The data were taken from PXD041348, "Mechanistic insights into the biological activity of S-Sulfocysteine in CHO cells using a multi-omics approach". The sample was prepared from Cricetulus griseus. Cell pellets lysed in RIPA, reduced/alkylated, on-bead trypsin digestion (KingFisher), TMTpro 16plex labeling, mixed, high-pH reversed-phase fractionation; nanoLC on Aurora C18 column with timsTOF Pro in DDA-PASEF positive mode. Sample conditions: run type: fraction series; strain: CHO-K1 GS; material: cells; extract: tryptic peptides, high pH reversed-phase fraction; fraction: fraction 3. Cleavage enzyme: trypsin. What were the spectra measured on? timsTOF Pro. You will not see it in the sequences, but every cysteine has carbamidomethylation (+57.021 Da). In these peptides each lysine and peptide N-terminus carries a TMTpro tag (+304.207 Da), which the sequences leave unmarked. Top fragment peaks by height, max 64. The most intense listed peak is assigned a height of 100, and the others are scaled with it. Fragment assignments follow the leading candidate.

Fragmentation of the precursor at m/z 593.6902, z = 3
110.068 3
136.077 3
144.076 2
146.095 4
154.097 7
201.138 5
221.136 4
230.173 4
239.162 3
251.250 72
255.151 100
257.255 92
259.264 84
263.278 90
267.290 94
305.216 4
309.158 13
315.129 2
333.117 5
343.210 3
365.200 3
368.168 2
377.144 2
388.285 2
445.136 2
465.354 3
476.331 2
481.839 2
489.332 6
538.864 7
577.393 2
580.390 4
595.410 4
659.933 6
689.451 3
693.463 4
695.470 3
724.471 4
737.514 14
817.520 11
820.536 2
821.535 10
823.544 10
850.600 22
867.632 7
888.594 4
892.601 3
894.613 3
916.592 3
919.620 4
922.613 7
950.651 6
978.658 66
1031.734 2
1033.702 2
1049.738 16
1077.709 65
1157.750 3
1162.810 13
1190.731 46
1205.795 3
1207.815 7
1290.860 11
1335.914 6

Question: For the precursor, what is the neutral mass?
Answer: By the relation M = (m/z − 1.00728) × 3, M is 1778.049 Da.

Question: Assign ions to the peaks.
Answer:
* 737.51 = b1 +K
* 850.60 = b2 +I
* 978.66 = b3 +Q
* 1077.71 = b4 +V
* 659.93 = b6(2+) +LQ
* 315.13 = y3-H2O
* 950.65 = a3
* 305.22 = tag ion

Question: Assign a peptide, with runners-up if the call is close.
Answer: KIQVLQQQAD
Probability: 0.90

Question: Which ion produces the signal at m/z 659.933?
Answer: m/z: 659.933 | Ion: b6(2+) | Description: the first 6 residues (KIQVLQ), charge 2+